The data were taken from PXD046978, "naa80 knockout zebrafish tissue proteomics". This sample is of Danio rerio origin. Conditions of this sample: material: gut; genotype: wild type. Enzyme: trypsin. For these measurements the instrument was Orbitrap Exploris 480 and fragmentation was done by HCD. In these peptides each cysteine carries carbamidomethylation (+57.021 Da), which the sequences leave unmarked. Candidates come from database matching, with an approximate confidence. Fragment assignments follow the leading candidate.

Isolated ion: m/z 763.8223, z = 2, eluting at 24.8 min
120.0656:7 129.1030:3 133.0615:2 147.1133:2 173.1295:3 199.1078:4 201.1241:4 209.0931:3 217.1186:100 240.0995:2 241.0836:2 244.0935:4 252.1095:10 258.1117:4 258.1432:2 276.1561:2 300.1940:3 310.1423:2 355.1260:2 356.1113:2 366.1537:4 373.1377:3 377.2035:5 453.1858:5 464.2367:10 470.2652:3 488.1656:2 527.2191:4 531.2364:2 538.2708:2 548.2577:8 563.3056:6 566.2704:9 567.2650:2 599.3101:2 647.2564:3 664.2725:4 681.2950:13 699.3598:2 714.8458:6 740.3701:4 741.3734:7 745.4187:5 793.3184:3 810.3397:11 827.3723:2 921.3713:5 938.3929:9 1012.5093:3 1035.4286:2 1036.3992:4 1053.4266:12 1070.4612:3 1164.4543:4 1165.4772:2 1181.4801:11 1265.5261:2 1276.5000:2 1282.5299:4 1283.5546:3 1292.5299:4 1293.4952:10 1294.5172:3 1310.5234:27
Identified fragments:
  217.1186 y2
  1310.5234 b11
  681.2950 b6
  1053.4266 b9
  810.3397 b7
  1181.4801 b10
  252.1095 b2
  1293.4952 b11-NH3
  938.3929 b8
  566.2704 b5
  548.2577 b5-H2O
  120.0656 y1
  453.1858 b4
  921.3713 b8-NH3
  1164.4543 b10-NH3
  201.1241 internal SI
  244.0935 internal QD
  366.1537 b3
  1292.5299 b11-H2O
  1282.5299 a11
  199.1078 y2-H2O
  1036.3992 b9-NH3
  664.2725 b6-NH3
  527.2191 b9++
  793.3184 b7-NH3
  373.1377 internal DEQ
  647.2564 b11-NH3++
  173.1295 internal SI-CO
  1035.4286 b9-H2O
  488.1656 internal DEQD
  538.2708 a5
  355.1260 internal DEQ-H2O
Peptide: NHNSIDEQDQEPT, secure
PTMs: none
Elemental formula: C60H91N19O28
Calculated mass: 1525.6281 Da
Precursor mass error: +1.3 ppm
Matched intensity: 74%
Backbone bonds with an ion: 11 of 12
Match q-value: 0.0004
Protein match: Lysosomal alpha-glucosidase isoform X1 (gaa2, A0A8M3AXU8)
Residues: 705-717
Observed mass: 1525.630 Da
Cleavage: one end was not made by the enzyme